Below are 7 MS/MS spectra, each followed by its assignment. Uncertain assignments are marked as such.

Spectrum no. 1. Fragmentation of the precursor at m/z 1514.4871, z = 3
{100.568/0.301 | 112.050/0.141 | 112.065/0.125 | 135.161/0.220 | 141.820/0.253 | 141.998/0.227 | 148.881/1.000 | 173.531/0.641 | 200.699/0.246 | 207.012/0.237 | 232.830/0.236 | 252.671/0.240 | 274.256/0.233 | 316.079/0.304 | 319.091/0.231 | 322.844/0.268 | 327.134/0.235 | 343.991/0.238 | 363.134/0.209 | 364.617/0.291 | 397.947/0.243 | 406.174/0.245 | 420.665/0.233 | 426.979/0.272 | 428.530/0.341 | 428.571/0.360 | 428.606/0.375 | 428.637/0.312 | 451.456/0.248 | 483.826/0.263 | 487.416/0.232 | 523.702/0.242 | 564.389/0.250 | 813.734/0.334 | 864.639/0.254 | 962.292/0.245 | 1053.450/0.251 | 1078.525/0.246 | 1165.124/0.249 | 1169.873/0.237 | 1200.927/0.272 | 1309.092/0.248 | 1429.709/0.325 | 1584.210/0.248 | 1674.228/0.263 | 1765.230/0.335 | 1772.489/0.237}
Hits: no peptide assigned

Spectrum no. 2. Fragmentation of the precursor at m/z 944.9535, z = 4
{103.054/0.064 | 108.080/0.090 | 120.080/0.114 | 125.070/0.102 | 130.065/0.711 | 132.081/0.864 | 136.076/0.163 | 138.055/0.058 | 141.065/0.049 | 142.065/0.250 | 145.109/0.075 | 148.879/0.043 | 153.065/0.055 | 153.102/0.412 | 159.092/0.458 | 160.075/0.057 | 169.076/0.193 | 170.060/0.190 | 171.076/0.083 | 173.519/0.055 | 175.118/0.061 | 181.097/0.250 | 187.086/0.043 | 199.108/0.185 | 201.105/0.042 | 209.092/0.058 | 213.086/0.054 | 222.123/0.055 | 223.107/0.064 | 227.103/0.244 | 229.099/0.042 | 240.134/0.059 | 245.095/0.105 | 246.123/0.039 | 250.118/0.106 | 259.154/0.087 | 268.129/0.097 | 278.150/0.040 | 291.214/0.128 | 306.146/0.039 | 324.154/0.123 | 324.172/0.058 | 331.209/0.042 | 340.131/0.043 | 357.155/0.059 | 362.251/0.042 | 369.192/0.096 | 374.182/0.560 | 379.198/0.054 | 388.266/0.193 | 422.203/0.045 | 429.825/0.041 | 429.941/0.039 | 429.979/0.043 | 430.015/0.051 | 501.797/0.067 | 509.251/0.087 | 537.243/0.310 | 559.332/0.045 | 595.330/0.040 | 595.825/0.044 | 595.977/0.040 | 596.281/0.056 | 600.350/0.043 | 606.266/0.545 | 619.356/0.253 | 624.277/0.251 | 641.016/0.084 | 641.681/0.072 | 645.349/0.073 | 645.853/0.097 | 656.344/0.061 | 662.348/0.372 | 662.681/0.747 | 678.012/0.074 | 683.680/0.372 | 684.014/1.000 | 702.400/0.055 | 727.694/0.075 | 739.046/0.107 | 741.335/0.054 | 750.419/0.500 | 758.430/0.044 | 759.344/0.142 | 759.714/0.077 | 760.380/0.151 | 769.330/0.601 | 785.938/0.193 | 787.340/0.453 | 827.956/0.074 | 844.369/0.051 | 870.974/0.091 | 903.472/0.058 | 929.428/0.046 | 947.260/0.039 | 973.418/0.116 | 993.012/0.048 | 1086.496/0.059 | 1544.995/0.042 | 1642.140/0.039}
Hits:
  (itraq4)-NDYSYWLSTPEPMPM(ox)SM(ox)APITGENIRPFISR - very low, 35%
  (itraq4)-NDYSYWLSTPEPM(ox)PMSM(ox)APITGENIRPFISR - very low, 35%
  (itraq4)-NDYSYWLSTPEPM(ox)PM(ox)SMAPITGENIRPFISR - very low, 25%
The fragments leave the site open.
Protein: Collagen alpha-1(IV) chain (COL4A1, P02462)
Fragment annotation for the first candidate: 120.080 immonium F, 136.076 immonium Y, 145.109 cleaved tag, 159.092 immonium W, 175.118 y_1, 259.154 b_1, 306.146 internal PEP-18, 324.154 internal PEP, 357.155 b_2-17, 374.182 b_2, 501.797 y_8^2+, 509.251 a_3, 537.243 b_3, 596.281 a_4, 606.266 b_4-18, 619.356 y_5, 624.277 b_4, 645.349 y_11^2+, 645.853 y_11^2+ iso1, 683.680 y_18^3+, 750.419 y_13^2+, 758.430 y_6-17, 759.344 a_5, 759.714 y_20^3+, 769.330 b_5-18, 785.938 y_14^2+, 787.340 b_5, 973.418 b_6, 1086.496 b_7

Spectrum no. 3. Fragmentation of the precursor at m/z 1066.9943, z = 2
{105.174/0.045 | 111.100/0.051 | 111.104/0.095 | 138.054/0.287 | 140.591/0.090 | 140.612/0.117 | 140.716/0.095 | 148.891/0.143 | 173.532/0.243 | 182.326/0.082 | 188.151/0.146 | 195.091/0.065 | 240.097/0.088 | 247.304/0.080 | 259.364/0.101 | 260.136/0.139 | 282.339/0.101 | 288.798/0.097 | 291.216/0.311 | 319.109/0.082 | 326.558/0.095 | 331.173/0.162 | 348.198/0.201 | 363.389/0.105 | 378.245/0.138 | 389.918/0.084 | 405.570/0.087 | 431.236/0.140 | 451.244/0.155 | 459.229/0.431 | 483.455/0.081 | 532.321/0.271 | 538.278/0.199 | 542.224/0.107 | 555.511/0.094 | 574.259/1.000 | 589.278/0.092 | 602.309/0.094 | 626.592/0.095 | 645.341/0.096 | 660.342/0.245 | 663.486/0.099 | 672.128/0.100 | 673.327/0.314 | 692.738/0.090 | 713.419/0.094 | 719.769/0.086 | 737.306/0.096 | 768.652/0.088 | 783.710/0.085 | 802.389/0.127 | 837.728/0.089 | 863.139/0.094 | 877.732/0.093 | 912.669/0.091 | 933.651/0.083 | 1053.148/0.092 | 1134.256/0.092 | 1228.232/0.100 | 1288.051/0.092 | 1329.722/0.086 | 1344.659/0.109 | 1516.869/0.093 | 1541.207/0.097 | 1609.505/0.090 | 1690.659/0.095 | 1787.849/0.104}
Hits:
  (itraq4)-DAQDVQASQAEADQQQTR - medium, 80%
Fragment annotation: 260.136 b_1, 331.173 b_2, 431.236 a_3, 459.229 b_3, 574.259 b_4, 660.342 y_5, 673.327 b_5

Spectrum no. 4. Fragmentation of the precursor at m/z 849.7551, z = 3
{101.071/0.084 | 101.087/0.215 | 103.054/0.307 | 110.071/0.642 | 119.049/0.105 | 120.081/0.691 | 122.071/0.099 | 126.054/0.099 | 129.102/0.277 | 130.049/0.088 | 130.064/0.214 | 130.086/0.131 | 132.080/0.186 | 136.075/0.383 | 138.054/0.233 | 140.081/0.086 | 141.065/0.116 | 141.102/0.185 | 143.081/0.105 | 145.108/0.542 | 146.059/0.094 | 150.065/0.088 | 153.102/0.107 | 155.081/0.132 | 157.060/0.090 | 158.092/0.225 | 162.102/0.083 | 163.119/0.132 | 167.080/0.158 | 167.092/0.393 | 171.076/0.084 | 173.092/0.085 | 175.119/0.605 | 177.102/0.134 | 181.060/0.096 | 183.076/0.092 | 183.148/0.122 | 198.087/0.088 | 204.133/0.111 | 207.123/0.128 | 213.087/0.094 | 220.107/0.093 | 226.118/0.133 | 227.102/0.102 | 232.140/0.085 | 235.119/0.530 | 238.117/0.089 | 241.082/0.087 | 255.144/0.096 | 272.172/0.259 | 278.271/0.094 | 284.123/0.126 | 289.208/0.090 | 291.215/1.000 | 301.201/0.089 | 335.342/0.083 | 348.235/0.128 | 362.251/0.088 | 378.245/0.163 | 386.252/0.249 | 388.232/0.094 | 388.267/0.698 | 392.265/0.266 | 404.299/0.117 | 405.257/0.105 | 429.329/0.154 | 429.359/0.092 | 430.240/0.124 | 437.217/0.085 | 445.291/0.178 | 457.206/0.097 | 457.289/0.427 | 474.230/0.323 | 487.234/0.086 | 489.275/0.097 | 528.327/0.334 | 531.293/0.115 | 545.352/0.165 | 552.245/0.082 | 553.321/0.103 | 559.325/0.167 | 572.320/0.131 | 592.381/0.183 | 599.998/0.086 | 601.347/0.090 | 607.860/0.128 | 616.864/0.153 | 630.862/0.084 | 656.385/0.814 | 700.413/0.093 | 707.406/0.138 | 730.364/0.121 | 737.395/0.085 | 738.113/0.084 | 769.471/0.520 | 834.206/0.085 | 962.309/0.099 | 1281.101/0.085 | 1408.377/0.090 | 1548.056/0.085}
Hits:
  (itraq4)-LQAAQLPHTGVFGQSFSC(cam)PSDR - fairly high, 85%
Modifications: an iTRAQ 4-plex tag on the N-terminus and carbamidomethylation on C18
Formula: C108[13C]3H171N32[15N]O34S
Calculated monoisotopic mass: 2546.2458 Da
Protein: Macrosialin (CD68, P34810)
Fragment annotation: 101.071 immonium Q, 110.071 immonium H, 120.081 immonium F, 145.108 cleaved tag, 158.092 y_1-17, 175.119 y_1, 386.252 b_2, 457.206 y_4-17, 457.289 b_3, 474.230 y_4, 528.327 b_4, 572.320 b_10-18^2+, 630.862 b_11^2+, 656.385 b_5, 769.471 b_6

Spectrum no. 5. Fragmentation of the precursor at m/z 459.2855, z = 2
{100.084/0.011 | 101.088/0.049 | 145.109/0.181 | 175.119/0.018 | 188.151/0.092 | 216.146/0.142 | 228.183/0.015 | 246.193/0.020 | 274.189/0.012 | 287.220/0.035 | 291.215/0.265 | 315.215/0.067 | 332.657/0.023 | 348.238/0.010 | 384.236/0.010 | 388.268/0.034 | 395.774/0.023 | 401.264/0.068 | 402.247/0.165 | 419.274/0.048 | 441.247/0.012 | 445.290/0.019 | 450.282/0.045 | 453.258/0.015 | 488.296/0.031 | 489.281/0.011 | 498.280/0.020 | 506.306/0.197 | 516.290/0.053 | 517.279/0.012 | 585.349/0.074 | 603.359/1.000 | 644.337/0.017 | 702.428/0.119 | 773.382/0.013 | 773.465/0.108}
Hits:
  (itraq4)-ASVAPGK(itraq4) - low, 50%
  (itraq4)-AVSAPGK(itraq4) - very low, 20%
The peaks leave doubt about the order of one residue pair.
Fragment annotation for the first candidate: 145.109 cleaved tag, 188.151 a_1, 216.146 b_1, 274.189 y_1-17, 291.215 y_1, 348.238 y_2, 384.236 b_3-18, 402.247 b_3, 445.290 y_3, 450.282 parent-18^2+, 702.428 y_6

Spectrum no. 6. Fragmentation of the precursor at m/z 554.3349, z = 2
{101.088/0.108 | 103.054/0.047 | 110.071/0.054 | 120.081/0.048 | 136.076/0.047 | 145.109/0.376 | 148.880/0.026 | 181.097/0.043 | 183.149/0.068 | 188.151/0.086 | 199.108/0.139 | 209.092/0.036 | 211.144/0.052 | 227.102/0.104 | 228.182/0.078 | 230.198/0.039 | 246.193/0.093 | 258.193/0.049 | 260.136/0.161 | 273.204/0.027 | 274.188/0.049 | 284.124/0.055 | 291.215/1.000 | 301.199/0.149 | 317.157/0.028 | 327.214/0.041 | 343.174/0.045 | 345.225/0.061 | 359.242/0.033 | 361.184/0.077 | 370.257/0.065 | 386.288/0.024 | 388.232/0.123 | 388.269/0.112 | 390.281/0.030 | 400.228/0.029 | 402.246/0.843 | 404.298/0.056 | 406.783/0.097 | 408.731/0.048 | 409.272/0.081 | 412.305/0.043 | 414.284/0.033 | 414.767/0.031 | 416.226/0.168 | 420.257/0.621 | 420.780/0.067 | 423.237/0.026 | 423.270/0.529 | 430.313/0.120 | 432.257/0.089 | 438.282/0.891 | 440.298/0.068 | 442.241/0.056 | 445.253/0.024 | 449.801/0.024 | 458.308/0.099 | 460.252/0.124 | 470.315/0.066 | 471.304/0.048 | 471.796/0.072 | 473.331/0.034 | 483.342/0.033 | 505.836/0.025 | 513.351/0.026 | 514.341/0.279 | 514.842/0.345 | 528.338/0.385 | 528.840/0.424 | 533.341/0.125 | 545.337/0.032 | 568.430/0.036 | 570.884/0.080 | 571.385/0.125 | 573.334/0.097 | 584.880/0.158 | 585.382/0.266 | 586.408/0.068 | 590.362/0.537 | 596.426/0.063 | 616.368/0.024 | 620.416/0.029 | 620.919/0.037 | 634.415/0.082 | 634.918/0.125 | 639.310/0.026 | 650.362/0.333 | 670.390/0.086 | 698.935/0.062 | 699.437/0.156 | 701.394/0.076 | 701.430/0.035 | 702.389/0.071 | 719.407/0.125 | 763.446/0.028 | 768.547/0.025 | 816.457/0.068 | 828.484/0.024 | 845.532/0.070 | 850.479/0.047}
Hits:
  (itraq4)-LSLPDFK(itraq4) - low, 45%
Fragment annotation: 120.081 immonium F, 145.109 cleaved tag, 230.198 a_1, 258.193 b_1, 273.204 y_1-18, 274.188 y_1-17, 291.215 y_1, 327.214 b_2-18, 345.225 b_2, 430.313 a_3, 438.282 y_2, 440.298 b_3-18, 458.308 b_3, 650.362 y_4, 670.390 b_5, 763.446 y_5, 850.479 y_6

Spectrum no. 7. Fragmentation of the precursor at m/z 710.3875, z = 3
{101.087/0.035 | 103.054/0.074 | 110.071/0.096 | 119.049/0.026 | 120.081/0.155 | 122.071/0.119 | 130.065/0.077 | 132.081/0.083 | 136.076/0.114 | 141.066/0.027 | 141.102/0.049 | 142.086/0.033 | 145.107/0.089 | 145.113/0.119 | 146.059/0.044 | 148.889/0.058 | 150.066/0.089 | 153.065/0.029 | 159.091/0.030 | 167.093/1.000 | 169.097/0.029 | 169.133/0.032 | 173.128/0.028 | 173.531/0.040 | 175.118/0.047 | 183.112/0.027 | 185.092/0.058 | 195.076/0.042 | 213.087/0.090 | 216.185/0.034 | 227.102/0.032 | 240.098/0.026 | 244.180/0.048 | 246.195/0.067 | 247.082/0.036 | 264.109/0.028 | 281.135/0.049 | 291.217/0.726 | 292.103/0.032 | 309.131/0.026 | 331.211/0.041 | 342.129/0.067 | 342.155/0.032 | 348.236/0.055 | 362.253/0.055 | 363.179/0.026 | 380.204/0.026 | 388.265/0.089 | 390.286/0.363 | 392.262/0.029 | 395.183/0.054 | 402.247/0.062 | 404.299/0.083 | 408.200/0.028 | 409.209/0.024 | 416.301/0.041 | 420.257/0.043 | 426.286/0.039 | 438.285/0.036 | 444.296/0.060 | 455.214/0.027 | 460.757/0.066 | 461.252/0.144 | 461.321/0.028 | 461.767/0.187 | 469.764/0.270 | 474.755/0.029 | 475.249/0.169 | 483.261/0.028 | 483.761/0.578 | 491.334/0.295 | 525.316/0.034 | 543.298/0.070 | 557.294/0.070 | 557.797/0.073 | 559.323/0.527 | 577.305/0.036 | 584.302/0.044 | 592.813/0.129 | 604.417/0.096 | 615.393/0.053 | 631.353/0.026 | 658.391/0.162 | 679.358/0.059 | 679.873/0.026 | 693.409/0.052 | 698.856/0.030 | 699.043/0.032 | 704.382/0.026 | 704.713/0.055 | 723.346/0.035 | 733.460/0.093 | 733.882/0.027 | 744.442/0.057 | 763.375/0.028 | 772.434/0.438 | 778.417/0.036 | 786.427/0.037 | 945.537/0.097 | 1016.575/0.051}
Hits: no peptide assigned

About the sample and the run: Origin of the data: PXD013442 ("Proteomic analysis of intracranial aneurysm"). Species sampled: Homo sapiens. Conditions of this sample: material: brain vessel tissue; groups in itraq mix: control and three intracranial aneurysm subgroups (pooled). The digestion used trypsin. Instrument used: LTQ Orbitrap. Fragmentation used: HCD.